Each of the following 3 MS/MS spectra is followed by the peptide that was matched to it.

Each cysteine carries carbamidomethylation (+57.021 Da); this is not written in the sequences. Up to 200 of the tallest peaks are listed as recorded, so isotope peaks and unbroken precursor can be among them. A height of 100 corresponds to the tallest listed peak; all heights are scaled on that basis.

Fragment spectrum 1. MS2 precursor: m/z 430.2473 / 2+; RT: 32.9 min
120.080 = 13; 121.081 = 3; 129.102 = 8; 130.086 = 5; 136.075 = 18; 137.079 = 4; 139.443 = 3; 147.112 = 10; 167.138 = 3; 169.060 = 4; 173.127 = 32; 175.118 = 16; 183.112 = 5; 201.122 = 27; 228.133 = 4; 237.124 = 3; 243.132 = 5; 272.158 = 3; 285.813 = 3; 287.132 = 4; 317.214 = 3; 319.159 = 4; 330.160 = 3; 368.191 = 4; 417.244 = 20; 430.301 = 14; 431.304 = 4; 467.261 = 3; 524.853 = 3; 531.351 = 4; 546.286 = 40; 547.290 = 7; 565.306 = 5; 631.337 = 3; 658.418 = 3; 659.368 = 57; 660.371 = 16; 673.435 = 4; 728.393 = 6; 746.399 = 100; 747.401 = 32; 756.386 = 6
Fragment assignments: 175.118 y1 +R, 417.244 y3 +LE, 546.286 y4 +E, 659.368 y5 +I, 746.399 y6 +S, 201.122 b2 +IS, 287.132 y2-NH3, 728.393 y6-H2O, 183.112 b2-H2O, 173.127 a2, 243.132 internal IE, 547.290 y4 13C, 660.371 y5 13C, 747.401 y6 13C
Sequence: ISIELER
Reliability: fairly high
Alternatives: none

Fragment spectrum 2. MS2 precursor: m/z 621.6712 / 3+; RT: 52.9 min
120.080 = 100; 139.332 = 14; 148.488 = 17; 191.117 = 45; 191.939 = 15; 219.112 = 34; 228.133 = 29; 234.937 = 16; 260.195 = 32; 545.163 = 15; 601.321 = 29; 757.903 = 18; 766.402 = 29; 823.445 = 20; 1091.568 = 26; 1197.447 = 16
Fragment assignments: 260.195 y2 +LK, 601.321 y5 +PED, 1091.568 y9, 766.402 y13^2, 219.112 b2 +FA, 757.903 y13-NH3^2, 191.117 a2, 228.133 internal IN, 120.080 Imm-F
Sequence: FAINLNVSQFKPEDLK
Reliability: fairly high
Alternatives: none

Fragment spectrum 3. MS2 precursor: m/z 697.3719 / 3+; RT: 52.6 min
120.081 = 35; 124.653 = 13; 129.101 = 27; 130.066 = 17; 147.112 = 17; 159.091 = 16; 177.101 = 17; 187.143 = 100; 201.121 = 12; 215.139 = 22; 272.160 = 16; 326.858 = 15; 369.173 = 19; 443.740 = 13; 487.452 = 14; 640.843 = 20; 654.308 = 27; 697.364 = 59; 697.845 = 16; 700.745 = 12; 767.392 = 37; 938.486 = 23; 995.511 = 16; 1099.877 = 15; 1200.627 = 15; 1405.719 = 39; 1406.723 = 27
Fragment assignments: 147.112 y1 +K, 654.308 y6, 767.392 y7 +L, 995.511 y9 +EV, 1405.719 y13, 938.486 y18^2, 215.139 b2 +TL, 272.160 b3 +G, 129.101 y1-H2O, 187.143 a2, 120.081 Imm-F, 1406.723 y13 13C
Sequence: TLGVDAKPALEEVLGSSEFK
Reliability: fairly high
Alternatives: none

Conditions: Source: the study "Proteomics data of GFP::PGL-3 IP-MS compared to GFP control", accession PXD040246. Source organism: Caenorhabditis elegans. The sample: material: embryos; treatment: heat stress (26 °C); extract: GFP-Trap immunoprecipitation. The peptides come from proteins digested with trypsin. The fragmentation method was HCD, and the measurements were made on Orbitrap Exploris 480.